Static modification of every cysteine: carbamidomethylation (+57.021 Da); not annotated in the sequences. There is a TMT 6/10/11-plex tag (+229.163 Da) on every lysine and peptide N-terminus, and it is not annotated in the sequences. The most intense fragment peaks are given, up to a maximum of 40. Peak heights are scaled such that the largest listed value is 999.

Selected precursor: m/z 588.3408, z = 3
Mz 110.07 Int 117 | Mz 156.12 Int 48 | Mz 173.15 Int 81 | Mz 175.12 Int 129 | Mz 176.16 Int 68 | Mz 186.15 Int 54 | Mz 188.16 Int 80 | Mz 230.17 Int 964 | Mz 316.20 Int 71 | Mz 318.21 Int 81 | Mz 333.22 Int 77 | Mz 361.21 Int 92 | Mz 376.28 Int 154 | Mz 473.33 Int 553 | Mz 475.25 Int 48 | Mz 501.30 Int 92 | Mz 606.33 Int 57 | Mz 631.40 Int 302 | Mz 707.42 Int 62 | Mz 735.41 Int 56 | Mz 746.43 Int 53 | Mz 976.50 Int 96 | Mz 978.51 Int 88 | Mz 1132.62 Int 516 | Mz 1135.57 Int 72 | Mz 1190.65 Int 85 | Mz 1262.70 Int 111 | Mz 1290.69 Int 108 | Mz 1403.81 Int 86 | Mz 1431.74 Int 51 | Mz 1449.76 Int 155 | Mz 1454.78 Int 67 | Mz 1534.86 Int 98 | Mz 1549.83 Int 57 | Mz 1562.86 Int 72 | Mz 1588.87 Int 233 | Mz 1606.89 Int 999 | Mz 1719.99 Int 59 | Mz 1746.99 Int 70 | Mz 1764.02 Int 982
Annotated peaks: 376.28 is y1+ +K, 473.33 is y2+ +P, 631.40 is y4+ +GT, 316.20 is y4++, 746.43 is y5+ +D, 361.21 is b1+ +M, 475.25 is b2+ +N, 1132.62 is b6+, 1290.69 is b8+ +GT, 333.22 is a1+, 1262.70 is a8+, 230.17 is tag ion
Top hit: MNNKADGTPK
How sure: 99%
Competing matches: n/a
PTMs: only the fixed ones; Formula: C67[13C]12H134N17[15N]3O22S; Theoretical neutral mass: 1762.0016 Da; Bond coverage: 6 of 9; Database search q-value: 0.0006; Protein match: AT-rich interactive domain-containing protein 1A (ARID1A, O14497); Neutral mass: 1762.001 Da; Order not shown by the fragments: N3-A5, G7-T8

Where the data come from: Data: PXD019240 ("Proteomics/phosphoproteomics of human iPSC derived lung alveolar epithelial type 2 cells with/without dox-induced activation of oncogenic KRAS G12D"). In terms of species, the sample is from Homo sapiens. The sample: strain: iPSC line with NKX2-1 GFP and SFTPC tdTomato reporters; material: iPSC-derived alveolar epithelial type 2 cells; genotype: doxycycline-inducible KRAS G12D in AAVS1; extract: whole proteome; tmt mix: doxycycline vs vehicle. Proteins were cut into peptides with trypsin. Analysis was carried out on Q Exactive HF-X. Processing: isotope clusters collapsed and converted to charge 1; other peaks left as measured.